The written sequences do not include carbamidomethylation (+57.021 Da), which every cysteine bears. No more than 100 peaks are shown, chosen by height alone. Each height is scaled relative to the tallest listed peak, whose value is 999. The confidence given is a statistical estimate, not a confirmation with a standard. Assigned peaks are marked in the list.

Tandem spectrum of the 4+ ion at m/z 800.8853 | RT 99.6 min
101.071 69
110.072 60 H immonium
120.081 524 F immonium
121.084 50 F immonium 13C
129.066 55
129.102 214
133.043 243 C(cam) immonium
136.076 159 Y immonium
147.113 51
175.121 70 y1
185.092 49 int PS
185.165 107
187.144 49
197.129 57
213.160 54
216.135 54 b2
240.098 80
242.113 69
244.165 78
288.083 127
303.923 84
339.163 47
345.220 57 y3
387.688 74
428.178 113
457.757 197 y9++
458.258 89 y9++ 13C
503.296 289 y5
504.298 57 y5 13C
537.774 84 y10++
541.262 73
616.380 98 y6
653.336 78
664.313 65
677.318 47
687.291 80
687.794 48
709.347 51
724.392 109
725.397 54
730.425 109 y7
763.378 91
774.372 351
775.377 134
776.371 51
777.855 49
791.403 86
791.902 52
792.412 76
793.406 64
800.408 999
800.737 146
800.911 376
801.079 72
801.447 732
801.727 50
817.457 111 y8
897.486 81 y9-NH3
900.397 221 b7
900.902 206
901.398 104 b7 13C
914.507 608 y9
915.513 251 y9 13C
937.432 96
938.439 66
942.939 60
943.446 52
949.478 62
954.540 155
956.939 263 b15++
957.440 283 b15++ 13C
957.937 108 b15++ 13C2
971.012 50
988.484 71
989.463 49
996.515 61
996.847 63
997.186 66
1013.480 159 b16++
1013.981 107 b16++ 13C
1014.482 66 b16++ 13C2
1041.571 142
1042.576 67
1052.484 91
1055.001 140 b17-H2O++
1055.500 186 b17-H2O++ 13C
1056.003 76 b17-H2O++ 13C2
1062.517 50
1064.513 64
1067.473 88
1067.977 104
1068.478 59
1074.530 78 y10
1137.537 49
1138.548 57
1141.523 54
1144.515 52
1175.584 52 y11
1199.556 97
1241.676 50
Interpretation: SKNYEFMW[+31.9898]NPHLGYILTCPSNLGTGLR 65%; alternatively SKNYEFM[+31.9898]WNPHLGYILTCPSNLGTGLR 10%
Observed mass: 3199.512 Da

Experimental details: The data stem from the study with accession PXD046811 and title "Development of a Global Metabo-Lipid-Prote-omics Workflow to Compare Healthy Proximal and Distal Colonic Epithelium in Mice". The sample originates from Mus musculus. The sample: genotype: wild type; health: healthy. Proteins were digested with trypsin. Fragmentation was carried out by HCD, with Q Exactive HF-X as the instrument.